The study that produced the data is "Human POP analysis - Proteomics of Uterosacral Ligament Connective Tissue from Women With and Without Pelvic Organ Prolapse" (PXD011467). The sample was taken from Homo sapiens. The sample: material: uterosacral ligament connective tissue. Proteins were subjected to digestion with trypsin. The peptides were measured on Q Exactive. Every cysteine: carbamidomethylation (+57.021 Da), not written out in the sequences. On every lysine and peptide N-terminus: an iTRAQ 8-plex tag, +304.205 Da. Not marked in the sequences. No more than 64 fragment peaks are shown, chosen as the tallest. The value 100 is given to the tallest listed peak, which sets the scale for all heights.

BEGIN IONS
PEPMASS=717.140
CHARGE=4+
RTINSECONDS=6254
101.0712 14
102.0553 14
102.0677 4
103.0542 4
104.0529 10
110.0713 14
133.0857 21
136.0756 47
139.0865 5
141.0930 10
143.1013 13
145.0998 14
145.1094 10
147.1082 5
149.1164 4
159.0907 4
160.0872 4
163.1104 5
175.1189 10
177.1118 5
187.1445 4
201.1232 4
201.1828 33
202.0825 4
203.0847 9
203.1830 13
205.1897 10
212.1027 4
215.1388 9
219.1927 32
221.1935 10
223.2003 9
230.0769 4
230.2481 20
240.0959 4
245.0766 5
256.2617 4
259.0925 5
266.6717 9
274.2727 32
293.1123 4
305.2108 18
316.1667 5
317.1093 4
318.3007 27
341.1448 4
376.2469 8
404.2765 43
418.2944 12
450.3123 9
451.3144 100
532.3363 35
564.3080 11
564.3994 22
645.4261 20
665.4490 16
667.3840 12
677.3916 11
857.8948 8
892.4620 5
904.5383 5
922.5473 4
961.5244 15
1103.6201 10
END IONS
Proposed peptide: VQLSNDFDEYIMAIEQTIK
ID confidence: fairly confident, 90%
Chemical formula: C114[13C]14H205N29[15N]2O40S
Monoisotopic mass: 2864.5091 Da
Intensity explained: 45%
Protein: Complement C3 (C3, P01024)
Protein's organism: Homo sapiens
Observed mass: 2864.531 Da
Residues the ladder does not order: S4-D6, F7-I14, E15-Q16
Fragment annotation: y1 (451.3144), y2 (564.3994), y3 (665.4490), y5 (922.5473), b1 (404.2765), b2 (532.3363), b3 (645.4261), b6 (961.5244), y5-18 (904.5383), y9-17^2 (667.3840), int. IMA (316.1667), int. SND (317.1093), imm(Q) (101.0712), imm(E) (102.0553), imm(M) (104.0529), imm(Y) (136.0756), whole tag (305.2108)